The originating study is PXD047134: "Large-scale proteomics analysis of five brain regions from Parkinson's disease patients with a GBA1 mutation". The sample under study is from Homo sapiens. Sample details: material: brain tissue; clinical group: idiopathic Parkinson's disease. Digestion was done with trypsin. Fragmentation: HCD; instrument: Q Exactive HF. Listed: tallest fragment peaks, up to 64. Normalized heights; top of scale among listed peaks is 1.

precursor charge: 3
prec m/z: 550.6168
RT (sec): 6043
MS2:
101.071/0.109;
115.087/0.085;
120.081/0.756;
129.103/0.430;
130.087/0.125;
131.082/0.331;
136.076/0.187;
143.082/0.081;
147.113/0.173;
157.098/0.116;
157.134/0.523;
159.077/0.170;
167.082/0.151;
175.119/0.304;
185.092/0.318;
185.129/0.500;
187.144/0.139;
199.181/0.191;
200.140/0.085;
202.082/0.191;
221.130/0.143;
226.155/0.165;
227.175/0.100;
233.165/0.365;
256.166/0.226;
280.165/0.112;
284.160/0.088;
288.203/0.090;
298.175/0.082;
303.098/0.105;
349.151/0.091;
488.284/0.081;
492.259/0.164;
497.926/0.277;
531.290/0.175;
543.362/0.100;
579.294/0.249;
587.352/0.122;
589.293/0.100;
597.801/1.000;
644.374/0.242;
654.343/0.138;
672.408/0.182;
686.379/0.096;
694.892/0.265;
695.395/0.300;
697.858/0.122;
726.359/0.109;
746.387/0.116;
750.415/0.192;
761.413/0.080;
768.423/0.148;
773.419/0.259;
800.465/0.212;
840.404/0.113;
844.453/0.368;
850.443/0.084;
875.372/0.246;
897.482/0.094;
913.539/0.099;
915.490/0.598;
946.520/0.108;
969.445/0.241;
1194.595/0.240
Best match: SAPSIPKENFSCLTR
Estimated probability: 0.99
PTMs: none; Formula: C71H116N20O23S; Calculated mass: 1648.8243 Da; Precursor error: +2.6 ppm; Explained intensity: 35%; Backbone bonds with an ion: 10 of 14; Protein match: Malate dehydrogenase, cytoplasmic (MDH1, P40925); Protein's organism: Homo sapiens; Neutral mass: 1648.829 Da
What each peak is: 120.08 = F immonium; 131.08 = a2; 159.08 = b2; 175.12 = y1; 280.17 = internal PSI-18; 298.18 = internal PSI; 349.15 = internal NFS; 492.26 = y4; 497.93 = y13^3+; 579.29 = y5; 589.29 = y10-17^2+; 597.80 = y10^2+; 654.34 = y11^2+; 697.86 = y12^2+; 726.36 = y6; 746.39 = y13^2+; 840.40 = y7; 969.45 = y8; 1194.60 = y10